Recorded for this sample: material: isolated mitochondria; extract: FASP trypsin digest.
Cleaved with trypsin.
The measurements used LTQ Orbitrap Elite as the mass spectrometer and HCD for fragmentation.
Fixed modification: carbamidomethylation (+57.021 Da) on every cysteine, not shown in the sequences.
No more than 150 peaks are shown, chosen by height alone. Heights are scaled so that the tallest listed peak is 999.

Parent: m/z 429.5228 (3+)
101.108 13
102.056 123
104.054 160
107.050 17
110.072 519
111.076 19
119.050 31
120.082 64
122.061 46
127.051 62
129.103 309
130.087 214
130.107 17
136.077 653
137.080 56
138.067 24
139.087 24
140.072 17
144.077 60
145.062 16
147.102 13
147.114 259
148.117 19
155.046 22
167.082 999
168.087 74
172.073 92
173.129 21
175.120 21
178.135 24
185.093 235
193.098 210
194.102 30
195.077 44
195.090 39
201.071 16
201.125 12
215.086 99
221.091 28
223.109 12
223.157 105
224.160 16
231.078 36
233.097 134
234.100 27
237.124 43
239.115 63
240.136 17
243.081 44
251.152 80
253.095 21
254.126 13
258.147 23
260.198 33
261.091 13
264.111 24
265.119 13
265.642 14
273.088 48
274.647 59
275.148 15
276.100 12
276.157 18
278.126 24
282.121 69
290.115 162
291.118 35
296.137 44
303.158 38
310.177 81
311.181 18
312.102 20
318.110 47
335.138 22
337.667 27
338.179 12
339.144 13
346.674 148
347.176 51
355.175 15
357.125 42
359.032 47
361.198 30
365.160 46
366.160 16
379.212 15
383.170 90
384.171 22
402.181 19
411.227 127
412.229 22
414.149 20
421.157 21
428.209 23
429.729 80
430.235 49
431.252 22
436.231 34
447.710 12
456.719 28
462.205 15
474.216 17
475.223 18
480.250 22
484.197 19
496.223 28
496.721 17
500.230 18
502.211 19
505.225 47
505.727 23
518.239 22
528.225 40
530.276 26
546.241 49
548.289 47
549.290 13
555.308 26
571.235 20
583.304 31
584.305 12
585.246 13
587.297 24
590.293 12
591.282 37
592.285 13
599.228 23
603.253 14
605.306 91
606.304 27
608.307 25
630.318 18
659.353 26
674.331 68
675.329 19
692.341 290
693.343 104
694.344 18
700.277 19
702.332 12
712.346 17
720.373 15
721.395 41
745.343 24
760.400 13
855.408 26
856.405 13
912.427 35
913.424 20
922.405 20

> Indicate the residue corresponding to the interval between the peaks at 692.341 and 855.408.
Measured gap 163.067 versus residue mass 163.063: a match to tyrosine (Y).

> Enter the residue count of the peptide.
11 residues in total.

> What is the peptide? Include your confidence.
{"EMNGYSGHTYK": "99%"}

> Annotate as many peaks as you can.
m/z 147.114: y1
m/z 310.177: y2
m/z 411.227: y3
m/z 548.289: y4
m/z 274.647: y4++
m/z 605.306: y5
m/z 303.158: y5++
m/z 692.341: y6
m/z 346.674: y6++
m/z 855.408: y7
m/z 912.427: y8
m/z 456.719: y8++
m/z 261.091: b2
m/z 129.103: y1-H2O
m/z 130.087: y1-NH3
m/z 530.276: y4-H2O
m/z 265.642: y4-H2O++
m/z 587.297: y5-H2O
m/z 674.331: y6-H2O
m/z 337.667: y6-H2O++
m/z 447.710: y8-H2O++
m/z 505.225: y9-NH3++
m/z 243.081: b2-H2O
m/z 357.125: b3-H2O
m/z 414.149: b4-H2O
m/z 102.056: a1
m/z 233.097: a2
m/z 127.051: int(SG-H2O)
m/z 144.077: int(NG-CO)
m/z 145.062: int(SG)
m/z 172.073: int(NG)
m/z 195.090: int(GH)
m/z 237.124: int(TY-CO)
m/z 239.115: int(HT)
m/z 264.111: int(SGH-H2O)
m/z 265.119: int(TY)
m/z 278.126: int(GHT-H2O)
m/z 282.121: int(SGH)
m/z 296.137: int(GHT)
m/z 335.138: int(NGY)
m/z 383.170: int(SGHT)
m/z 384.171: int(HTY-H2O)
m/z 402.181: int(HTY)
m/z 101.108: imm. K
m/z 104.054: imm. M
m/z 110.072: imm. H
m/z 136.077: imm. Y
m/z 111.076: imm. H 13C
m/z 130.107: y1-H2O 13C
m/z 137.080: imm. Y 13C
m/z 148.117: y1 13C
m/z 234.100: a2 13C
m/z 275.148: y4++ 13C
m/z 311.181: y2 13C
m/z 347.176: y6++ 13C
m/z 412.229: y3 13C
m/z 505.727: y9-NH3++ 13C
m/z 549.290: y4 13C
m/z 606.304: y5 13C
m/z 675.329: y6-H2O 13C
m/z 693.343: y6 13C
m/z 694.344: y6 13C2
m/z 856.405: y7 13C
m/z 913.424: y8 13C

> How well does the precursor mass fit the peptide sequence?
The calculated value is m/z 429.5205, and the resulting error is +5.3 ppm.